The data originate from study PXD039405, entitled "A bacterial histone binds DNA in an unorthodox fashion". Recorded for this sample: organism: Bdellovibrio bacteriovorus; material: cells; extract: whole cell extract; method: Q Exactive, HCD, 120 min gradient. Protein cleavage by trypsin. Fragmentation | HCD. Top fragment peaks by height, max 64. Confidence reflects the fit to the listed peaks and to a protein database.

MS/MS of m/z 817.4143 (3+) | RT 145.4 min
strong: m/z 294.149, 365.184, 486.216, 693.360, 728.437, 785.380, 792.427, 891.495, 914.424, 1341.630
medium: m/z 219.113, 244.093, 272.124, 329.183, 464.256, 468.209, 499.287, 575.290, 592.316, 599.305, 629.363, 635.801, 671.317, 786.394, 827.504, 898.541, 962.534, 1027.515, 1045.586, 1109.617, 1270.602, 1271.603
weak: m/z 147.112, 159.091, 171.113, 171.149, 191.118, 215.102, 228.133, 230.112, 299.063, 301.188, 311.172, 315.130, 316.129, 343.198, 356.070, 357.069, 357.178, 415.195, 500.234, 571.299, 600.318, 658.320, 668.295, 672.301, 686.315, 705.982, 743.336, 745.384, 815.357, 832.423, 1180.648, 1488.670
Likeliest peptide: VGDVDLWEINEAFAVVTQVAM[Oxidation]K
Probability correct: 99%
Mods: oxidation on M21
Error: +0.5 ppm
Share of listed intensity explained: 77%
Bond coverage: 17 of 21
From protein: Acetyl-CoA acetyltransferase (B9G79_08670, A0A1Z3N832)
Position in protein: 306-327
Measured neutral mass: 2449.221 Da
Peak identities: y1 (147.11); immonium W (159.09); int(AV) (171.11); int(AF-CO) (191.12); int(DV) (215.10); int(AF) (219.11); int(IN) (228.13); int(TQ) (230.11); int(NE) (244.09); b3 (272.12); y2 (294.15); y3-CH4SO (301.19); int(VTQ-H2O) (311.17); int(NEA) (315.13); int(WE) (316.13); int(VTQ) (329.18); int(EIN) (357.18); y3 (365.18); int(DLW) (415.20); y4 (464.26); b5-H2O (468.21); b5 (486.22); y5-NH3 (575.29); y5 (592.32); b6 (599.31); y6-CH4SO (629.36); y6 (693.36); b7 (785.38); y7 (792.43); y8 (891.50); y9-CH4SO (898.54); b8 (914.42); y9 (962.53); b9 (1027.52); y10 (1109.62); y11 (1180.65); b11 (1270.60); b11 isotope (1271.60); b12 (1341.63)